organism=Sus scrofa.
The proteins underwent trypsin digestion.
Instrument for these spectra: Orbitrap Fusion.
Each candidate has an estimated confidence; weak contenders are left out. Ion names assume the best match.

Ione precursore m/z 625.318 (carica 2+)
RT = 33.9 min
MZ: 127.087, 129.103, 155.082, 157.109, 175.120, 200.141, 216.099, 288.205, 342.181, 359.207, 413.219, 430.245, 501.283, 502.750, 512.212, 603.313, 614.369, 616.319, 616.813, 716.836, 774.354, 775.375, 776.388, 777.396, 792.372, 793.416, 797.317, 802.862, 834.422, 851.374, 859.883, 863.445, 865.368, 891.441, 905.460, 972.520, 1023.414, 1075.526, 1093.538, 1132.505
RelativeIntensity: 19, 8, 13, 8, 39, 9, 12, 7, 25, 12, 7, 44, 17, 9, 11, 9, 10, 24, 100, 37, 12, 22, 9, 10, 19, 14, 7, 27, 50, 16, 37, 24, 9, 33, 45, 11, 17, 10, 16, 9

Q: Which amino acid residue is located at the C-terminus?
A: That is arginine (R).

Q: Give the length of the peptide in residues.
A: It contains 11 residues.

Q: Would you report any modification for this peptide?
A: No.

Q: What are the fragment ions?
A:
175.120: y1 +R
359.207: y3 +PS
1093.538: y10
792.372: b7
891.441: b8 +V
1075.526: b10 +PS
157.109: y1-H2O
342.181: y3-NH3
774.354: b7-H2O
863.445: a8
616.319: precursor-H2O 2+
616.813: precursor-NH3 2+

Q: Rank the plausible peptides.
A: RGNETSFVPSR
Probability correct: 0.99

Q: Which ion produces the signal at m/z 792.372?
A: m/z: 792.372 | Ion: b7 | Description: the first 7 residues (RGNETSF), charge 1+